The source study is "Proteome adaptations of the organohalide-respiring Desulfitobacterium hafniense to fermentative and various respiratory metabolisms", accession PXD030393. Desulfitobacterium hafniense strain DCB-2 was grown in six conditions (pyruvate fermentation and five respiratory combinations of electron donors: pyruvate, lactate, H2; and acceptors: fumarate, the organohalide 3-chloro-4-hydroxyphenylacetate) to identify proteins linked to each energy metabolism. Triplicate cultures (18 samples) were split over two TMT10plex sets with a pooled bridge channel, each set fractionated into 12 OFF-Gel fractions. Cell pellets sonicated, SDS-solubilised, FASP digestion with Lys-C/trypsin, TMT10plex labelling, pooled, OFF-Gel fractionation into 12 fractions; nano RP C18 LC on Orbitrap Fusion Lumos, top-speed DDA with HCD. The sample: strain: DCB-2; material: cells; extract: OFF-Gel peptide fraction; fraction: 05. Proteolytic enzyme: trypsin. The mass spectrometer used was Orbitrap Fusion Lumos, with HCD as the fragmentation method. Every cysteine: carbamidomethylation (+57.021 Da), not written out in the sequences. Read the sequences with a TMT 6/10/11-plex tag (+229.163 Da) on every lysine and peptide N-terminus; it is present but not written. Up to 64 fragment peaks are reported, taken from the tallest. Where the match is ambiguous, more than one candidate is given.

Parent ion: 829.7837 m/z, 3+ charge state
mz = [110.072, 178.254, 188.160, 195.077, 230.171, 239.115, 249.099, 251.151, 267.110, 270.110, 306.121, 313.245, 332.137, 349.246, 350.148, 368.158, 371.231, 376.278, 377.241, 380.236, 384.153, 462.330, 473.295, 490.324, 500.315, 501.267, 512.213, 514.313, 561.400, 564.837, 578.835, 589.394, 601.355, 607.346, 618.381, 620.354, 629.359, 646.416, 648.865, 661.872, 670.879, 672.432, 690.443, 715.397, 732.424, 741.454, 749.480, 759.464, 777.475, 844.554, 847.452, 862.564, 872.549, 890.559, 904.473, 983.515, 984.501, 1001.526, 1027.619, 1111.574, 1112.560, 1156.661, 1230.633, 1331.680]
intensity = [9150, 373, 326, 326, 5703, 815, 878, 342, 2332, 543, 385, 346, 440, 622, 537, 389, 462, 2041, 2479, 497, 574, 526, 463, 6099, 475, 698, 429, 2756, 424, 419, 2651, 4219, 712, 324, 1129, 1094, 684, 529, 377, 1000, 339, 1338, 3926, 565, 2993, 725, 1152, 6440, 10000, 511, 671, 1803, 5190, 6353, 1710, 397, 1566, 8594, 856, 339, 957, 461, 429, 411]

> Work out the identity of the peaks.
777.475 b5
110.072 Imm-H
1001.526 y7
759.464 b5-18
890.559 b6
490.324 b2
230.171 whole tag
872.549 b6-18
589.394 b3
690.443 b4
732.424 y4
514.313 b7(2+)
578.835 b8(2+)
377.241 b1
267.110 internal HE
376.278 y1
862.564 a6
904.473 y6
984.501 y7-17
672.432 b4-18
749.480 a5
618.381 y3
620.354 b9-18(2+)
1112.560 y8-17
249.099 internal HE-18
1027.619 b7
239.115 internal HE-28
601.355 y3-17
501.267 y7(2+)
629.359 b9(2+)
847.452 y5
349.246 a1
384.153 internal PGDN
715.397 y4-17
270.110 internal PGD
350.148 internal HET-18
462.330 a2
473.295 y2-17
1156.661 b8
512.213 internal PGDNQ
1230.633 y9
561.400 a3
1331.680 y10
983.515 y7-18
368.158 internal HET
251.151 internal IH
1111.574 y8-18
670.879 b10-18(2+)

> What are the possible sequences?
FLVTSIHETTQPGDNQNK
Probability correct: 0.99
Lower-ranked matches: none

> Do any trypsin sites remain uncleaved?
No.

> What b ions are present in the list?
b1, b2, b3, b4, b5, b6, b7, b8 and b9.

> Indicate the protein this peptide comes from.
Chromosomal replication initiator protein DnaA (dnaA, B8FXW6), residues 80 to 97.

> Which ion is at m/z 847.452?
m/z 847.452, ion y5, the last 5 residues (DNQNK), charge 1+.